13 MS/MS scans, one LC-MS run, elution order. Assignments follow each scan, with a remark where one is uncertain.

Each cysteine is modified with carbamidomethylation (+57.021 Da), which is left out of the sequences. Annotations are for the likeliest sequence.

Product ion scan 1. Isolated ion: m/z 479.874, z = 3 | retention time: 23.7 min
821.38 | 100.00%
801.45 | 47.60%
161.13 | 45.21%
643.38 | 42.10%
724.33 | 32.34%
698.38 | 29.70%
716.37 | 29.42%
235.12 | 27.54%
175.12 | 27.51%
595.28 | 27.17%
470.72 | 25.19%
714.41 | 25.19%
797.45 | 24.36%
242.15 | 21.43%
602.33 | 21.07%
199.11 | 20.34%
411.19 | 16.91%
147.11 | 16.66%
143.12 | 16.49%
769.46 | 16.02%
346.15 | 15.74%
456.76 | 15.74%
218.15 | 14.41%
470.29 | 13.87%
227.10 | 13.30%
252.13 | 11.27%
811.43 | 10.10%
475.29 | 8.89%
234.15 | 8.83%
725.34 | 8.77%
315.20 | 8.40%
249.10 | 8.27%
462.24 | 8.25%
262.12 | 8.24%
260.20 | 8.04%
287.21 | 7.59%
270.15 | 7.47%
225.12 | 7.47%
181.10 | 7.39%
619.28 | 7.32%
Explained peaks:
175.12  y_1+
249.10  b_2-H2O+
619.28  y_4+
Interpretation: EHQDHTAHCFR
Est. probability: 60%
Measured neutral mass: 1436.600 Da

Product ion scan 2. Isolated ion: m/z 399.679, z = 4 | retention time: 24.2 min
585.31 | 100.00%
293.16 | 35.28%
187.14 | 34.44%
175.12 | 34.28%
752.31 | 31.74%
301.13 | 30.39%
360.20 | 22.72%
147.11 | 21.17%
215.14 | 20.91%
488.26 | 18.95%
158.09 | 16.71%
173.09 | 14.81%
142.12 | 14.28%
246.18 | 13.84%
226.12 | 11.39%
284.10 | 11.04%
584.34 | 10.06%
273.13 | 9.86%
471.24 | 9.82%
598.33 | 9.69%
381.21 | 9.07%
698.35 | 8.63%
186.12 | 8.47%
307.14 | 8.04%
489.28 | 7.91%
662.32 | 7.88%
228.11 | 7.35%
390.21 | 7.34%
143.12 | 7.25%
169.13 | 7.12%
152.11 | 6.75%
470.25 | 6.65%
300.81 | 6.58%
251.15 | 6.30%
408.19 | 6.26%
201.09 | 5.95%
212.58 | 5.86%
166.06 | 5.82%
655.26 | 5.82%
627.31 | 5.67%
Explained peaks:
147.11  y_1+
228.11  b_5-H2O++
307.14  y_2+
408.19  y_3+
655.26  y_5+
752.31  y_6+
Interpretation: AKADSAYHPSCTCK
Est. probability: 90%
Formula: C65H102N20O23S2; Theoretical neutral mass: 1594.6868 Da; Matched intensity: 13%; Measured neutral mass: 1594.687 Da

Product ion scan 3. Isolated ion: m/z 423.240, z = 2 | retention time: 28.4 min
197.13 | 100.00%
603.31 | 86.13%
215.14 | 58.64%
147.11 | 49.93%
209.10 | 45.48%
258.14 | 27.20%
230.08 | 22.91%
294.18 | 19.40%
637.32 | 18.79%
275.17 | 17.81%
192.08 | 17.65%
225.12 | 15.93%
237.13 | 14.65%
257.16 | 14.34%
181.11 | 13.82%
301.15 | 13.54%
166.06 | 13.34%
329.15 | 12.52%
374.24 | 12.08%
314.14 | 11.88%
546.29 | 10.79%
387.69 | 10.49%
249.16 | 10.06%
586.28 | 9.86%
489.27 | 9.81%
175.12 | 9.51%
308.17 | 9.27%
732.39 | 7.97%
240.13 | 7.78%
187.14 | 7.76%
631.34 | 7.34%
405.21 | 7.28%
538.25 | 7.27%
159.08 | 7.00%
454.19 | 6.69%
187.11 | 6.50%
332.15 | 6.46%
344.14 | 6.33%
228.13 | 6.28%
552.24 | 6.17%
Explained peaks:
147.11  y_1+
187.14  a_2+
197.13  b_2-H2O+
215.14  b_2+
257.16  y_2-H2O+
258.14  y_2-NH3+
275.17  y_2+
631.34  y_5+
732.39  y_6+
Interpretation: ITVEQQK
Est. probability: 85%
Formula: C36H64N10O13; Theoretical neutral mass: 844.4654 Da; Matched intensity: 39%; Species: Rattus norvegicus; Measured neutral mass: 844.465 Da

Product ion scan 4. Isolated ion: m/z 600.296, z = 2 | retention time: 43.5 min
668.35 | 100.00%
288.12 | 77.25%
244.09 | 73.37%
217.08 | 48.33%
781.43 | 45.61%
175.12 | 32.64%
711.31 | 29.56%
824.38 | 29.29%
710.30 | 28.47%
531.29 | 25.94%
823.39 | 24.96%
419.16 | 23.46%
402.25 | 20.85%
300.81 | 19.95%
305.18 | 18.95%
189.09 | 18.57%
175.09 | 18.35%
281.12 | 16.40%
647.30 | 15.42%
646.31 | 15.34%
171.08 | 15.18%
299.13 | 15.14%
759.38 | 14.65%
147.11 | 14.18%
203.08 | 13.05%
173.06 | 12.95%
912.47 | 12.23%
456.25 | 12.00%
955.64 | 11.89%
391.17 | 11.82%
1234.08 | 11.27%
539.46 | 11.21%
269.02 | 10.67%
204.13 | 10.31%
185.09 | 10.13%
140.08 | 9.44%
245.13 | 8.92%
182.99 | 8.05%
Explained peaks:
175.12  y_1+
189.09  a_2+
217.08  b_2+
288.12  b_3+
419.16  b_4+
668.35  y_6+
781.43  y_7+
912.47  y_8+
Interpretation: ESAMLGAHLDR
Est. probability: 95%
Formula: C49H82N16O17S; Theoretical neutral mass: 1198.5765 Da; Matched intensity: 40%; Species: Rattus norvegicus; Measured neutral mass: 1198.577 Da
Probably co-isolated: GDAMIM(ox)EETGK, 2+, precursor 599.26. Ions: y_1+ 147.11, b_2+ 173.06, y_2+ 204.13, b_3+ 244.09, y_3+ 305.18, y_6+ 710.30, y_7+ 823.39

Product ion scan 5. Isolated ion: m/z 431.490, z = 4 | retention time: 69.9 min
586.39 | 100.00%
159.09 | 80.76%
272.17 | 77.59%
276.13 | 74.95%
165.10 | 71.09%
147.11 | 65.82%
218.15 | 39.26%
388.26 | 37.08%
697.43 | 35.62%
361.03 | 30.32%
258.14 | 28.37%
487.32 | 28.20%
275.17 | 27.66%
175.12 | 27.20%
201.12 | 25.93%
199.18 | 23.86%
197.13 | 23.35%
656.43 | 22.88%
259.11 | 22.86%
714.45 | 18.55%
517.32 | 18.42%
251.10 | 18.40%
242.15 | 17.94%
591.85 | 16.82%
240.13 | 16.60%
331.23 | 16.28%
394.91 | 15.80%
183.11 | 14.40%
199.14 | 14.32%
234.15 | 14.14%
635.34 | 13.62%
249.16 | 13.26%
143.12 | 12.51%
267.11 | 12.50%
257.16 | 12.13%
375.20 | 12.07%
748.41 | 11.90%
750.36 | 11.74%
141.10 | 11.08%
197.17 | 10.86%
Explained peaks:
147.11  y_1+
159.09  imm. W
201.12  y_2-NH3+
218.15  y_2+
331.23  y_3+
517.32  y_4+
Interpretation: KLYEHEVVAHWIAK
Est. probability: 90%
Formula: C82H123N21O20; Theoretical neutral mass: 1721.9253 Da; Matched intensity: 22%; Species: Rattus norvegicus; Measured neutral mass: 1721.931 Da
Probably co-isolated: FQVVIQK, 2+, precursor 431.26. Ions: y_2+ 275.17, b_2+ 276.13, b_3+ 375.20, y_3+ 388.26, y_4+ 487.32, y_5+ 586.39, y_6+ 714.45

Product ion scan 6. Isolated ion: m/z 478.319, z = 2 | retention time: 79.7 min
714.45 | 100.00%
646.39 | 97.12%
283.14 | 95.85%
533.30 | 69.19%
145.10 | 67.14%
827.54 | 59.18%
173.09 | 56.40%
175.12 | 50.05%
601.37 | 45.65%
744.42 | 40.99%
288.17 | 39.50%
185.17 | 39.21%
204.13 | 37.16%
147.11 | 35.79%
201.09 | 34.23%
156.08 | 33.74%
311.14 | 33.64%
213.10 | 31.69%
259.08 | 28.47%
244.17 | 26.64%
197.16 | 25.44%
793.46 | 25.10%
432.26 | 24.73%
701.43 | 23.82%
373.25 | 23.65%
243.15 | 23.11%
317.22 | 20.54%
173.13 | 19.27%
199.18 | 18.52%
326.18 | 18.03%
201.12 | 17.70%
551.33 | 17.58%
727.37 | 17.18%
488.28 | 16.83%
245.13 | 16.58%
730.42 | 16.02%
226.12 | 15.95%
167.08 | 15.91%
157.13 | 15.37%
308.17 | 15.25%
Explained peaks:
175.12  y_1+
373.25  y_3+
488.28  y_4+
601.37  y_5+
714.45  y_6+
827.54  y_7+
Interpretation: KLIIDVVR
Est. probability: 99%
Formula: C44H82N12O11; Theoretical neutral mass: 954.6226 Da; Matched intensity: 21%; Species: Rattus norvegicus; Measured neutral mass: 954.623 Da

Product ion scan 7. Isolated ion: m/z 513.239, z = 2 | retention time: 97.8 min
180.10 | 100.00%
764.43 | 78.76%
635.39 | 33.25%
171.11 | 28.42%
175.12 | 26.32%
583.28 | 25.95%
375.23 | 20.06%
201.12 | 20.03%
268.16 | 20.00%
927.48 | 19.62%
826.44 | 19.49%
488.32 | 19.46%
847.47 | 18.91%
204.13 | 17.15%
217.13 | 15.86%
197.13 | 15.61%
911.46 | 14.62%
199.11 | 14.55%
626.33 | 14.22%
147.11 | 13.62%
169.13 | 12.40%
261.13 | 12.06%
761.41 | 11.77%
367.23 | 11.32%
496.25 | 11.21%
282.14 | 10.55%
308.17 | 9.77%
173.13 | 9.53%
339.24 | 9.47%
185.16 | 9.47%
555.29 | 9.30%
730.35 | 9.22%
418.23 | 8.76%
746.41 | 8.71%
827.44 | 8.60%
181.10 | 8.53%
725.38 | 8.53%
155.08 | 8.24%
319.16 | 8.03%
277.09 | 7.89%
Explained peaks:
175.12  y_1+
496.25  y_4+
583.28  y_5+
730.35  y_6+
Interpretation: (pyro)-QSPFSSFSR
Est. probability: 90%
Formula: C46H64N12O15; Theoretical neutral mass: 1024.4614 Da; Matched intensity: 10%; Measured neutral mass: 1024.463 Da
Probably co-isolated: IM(ox)EFLSLR, 2+, precursor 512.78. Ions: b_2+ 261.13, y_3+ 375.23, y_4+ 488.32, y_5+ 635.39, y_6+ 764.43, y_7+ 911.46

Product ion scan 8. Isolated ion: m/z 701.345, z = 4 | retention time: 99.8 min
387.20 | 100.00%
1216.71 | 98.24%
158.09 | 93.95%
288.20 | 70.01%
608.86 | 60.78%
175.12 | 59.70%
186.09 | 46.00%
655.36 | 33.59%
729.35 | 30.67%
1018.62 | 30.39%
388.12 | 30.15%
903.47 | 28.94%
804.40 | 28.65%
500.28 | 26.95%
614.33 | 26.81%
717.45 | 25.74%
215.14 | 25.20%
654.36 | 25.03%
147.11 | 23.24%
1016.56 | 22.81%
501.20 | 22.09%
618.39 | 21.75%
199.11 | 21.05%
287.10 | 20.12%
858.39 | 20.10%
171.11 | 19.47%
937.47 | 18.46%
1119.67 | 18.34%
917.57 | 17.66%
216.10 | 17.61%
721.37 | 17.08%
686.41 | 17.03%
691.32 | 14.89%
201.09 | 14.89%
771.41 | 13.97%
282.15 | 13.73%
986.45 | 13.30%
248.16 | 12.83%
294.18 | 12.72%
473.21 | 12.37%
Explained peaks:
158.09  y_1-NH3+
175.12  y_1+
387.20  y_3+
388.12  b_3+
473.21  a_4+
500.28  y_4+
501.20  b_4+
614.33  y_5+
721.37  b_12++
729.35  y_6+
858.39  y_7+
937.47  b_16++
986.45  y_9+
Interpretation: (pyro)-QEM(ox)LLKPHSHIQVFEGAEDNLPDR
Est. probability: 90%
Formula: C122H188N34O40S; Theoretical neutral mass: 2801.3443 Da; Matched intensity: 38%; Species: Rattus norvegicus; Measured neutral mass: 2801.351 Da
Probably co-isolated: GNDVLVIECNLR, 2+, precursor 701.36. Ions: b_3+ 287.10, y_2+ 288.20, y_5+ 691.32, y_6+ 804.40, y_7+ 903.47, y_8+ 1016.56

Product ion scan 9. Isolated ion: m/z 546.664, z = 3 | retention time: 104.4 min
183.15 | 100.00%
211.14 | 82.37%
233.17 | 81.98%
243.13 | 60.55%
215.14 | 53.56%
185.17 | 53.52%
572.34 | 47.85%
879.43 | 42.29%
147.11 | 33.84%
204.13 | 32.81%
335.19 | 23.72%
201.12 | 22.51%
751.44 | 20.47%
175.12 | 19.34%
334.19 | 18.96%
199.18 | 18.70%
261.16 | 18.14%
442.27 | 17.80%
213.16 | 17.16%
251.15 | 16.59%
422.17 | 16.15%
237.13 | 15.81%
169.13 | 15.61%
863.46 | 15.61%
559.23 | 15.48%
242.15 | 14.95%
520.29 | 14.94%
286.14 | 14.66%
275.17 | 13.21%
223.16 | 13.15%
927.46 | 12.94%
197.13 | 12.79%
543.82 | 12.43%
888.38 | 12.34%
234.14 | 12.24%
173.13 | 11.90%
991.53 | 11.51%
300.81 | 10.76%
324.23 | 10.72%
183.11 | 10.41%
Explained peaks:
147.11  y_1+
201.12  y_4-NH3++
204.13  y_2+
215.14  a_2+
243.13  b_2+
334.19  int. PVH
543.82  y_10++
751.44  y_7+
Interpretation: IEIPVHVVPHVTIGK
Est. probability: 90%
Formula: C77H128N20O19; Theoretical neutral mass: 1636.9665 Da; Matched intensity: 24%; Species: Rattus norvegicus; Measured neutral mass: 1636.970 Da

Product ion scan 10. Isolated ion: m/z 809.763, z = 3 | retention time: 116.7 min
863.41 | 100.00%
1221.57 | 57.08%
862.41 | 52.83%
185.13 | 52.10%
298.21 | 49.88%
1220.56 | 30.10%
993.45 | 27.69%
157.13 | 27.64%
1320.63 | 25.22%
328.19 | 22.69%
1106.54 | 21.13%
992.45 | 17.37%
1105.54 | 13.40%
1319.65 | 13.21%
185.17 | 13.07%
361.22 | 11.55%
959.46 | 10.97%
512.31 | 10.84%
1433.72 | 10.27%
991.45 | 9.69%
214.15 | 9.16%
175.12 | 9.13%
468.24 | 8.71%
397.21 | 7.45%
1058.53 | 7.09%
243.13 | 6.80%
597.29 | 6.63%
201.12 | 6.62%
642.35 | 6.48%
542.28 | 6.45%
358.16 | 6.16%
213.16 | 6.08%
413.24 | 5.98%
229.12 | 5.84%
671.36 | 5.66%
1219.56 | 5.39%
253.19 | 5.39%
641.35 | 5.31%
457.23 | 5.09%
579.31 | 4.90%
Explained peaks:
175.12  y_1+
214.15  a_2+
397.21  b_4-NH3+
671.36  y_5+
959.46  y_8+
1058.53  y_9+
1319.65  y_11+
Interpretation: QITATVLINGPNFVSSNPHVYR
Est. probability: 60%
Measured neutral mass: 2426.267 Da
Probably co-isolated: AILVDLEPGTMDSVR, 2+, precursor 808.42. Ions: b_2+ 185.13, b_3+ 298.21, y_3+ 361.22, b_5+ 512.31, y_8+ 862.41, y_9+ 991.45, y_11+ 1219.56

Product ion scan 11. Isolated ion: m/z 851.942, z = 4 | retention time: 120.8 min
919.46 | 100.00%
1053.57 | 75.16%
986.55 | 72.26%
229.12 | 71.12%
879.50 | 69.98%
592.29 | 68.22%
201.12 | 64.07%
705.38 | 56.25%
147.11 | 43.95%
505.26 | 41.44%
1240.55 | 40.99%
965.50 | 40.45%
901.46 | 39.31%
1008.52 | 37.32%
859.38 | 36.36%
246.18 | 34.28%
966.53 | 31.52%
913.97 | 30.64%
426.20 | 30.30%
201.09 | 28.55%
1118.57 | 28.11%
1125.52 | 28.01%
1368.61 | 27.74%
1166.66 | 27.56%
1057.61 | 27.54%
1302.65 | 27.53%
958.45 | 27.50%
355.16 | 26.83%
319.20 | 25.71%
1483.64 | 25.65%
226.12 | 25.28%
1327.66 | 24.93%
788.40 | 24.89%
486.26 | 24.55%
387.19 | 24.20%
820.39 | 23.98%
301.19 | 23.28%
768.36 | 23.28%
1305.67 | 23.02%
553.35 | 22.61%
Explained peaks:
355.16  int. PQE
426.20  int. PQEA
553.35  y_5+
820.39  b_8+
879.50  y_8+
901.46  b_9-H2O+
919.46  b_9+
966.53  y_9+
1053.57  y_10+
1166.66  y_11+
Interpretation: HPALGENTVPQEAVQDPDGLAVISSPQTPLAPR
Est. probability: 60%
Measured neutral mass: 3403.739 Da
Probably co-isolated: AETSDVANAVLDGADCIM(ox)LSGETAK, 3+, precursor 852.06. Ions: y_1+ 147.11, b_2+ 201.09, y_3+ 319.20, y_5+ 505.26, y_6+ 592.29, b_9+ 859.38, b_10+ 958.45, y_9+ 965.50, y_10+ 1125.52, y_11+ 1240.55, y_13+ 1368.61, y_14+ 1483.64

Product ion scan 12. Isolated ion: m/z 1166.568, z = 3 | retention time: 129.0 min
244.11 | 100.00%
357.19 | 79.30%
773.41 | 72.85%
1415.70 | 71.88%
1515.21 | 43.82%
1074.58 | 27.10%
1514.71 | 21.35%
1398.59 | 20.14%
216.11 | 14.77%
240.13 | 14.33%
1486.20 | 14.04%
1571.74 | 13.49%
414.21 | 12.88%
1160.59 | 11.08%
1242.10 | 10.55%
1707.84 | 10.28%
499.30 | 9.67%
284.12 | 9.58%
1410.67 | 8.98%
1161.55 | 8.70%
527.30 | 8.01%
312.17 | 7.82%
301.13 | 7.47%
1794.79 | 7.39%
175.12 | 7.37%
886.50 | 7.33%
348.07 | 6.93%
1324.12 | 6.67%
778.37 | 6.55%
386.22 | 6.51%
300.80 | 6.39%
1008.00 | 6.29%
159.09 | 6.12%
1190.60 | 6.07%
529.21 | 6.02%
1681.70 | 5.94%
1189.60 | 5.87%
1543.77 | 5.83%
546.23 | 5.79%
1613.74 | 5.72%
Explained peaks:
159.09  imm. W
175.12  y_1+
216.11  a_2+
244.11  b_2+
357.19  b_3+
499.30  a_5+
527.30  b_5+
773.41  y_7+
886.50  y_8+
1008.00  y_18++
1074.58  y_10+
1189.60  y_11+
1242.10  y_22++
1415.70  y_13+
1486.20  y_26++
1514.71  y_27++
1515.21  y_27++ isotope
Interpretation: GWLLGPNNYYSFASQQQKPEDSTIPSTELAR
Est. probability: 90%
Formula: C156H233N41O51; Theoretical neutral mass: 3496.6899 Da; Matched intensity: 72%; Species: Rattus norvegicus; Measured neutral mass: 3496.682 Da

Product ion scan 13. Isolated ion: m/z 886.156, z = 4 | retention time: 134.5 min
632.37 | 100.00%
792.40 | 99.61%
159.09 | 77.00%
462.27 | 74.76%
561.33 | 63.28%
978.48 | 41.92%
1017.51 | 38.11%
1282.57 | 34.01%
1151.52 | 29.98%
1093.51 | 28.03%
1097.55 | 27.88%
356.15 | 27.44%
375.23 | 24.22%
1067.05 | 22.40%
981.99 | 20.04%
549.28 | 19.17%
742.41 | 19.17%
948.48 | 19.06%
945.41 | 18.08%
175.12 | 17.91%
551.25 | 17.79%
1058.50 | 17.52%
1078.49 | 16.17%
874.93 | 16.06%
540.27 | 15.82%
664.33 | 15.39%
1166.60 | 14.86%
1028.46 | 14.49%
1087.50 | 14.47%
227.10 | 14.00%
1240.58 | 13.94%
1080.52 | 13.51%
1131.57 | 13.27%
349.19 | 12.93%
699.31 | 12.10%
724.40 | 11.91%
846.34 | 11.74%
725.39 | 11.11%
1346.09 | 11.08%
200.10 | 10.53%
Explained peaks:
159.09  imm. W
175.12  y_1+
375.23  y_3+
462.27  y_4+
561.33  y_5+
632.37  y_6+
699.31  b_6+
792.40  y_7+
846.34  b_7+
945.41  b_8+
978.48  y_8+
1028.46  b_19-H2O++
1058.50  b_9+
1093.51  y_9+
1151.52  b_21++
1240.58  y_10+
1282.57  b_23++
Interpretation: FDEHGIM(ox)VLGCGPYHIGSSVEFDWCAVSSIR
Est. probability: 90%
Formula: C156H229N41O48S3; Theoretical neutral mass: 3540.5901 Da; Matched intensity: 63%; Species: Rattus norvegicus; Measured neutral mass: 3540.595 Da

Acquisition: The sample under study is from Rattus norvegicus. Recorded for this sample: strain: Sprague-Dawley; material: liver; treatment: disulfiram; dose: 100 mg/kg body weight; medium: standard diet; time: 12 weeks. Cleavage enzyme: trypsin. Mass spectrometer Q Exactive, fragmentation HCD.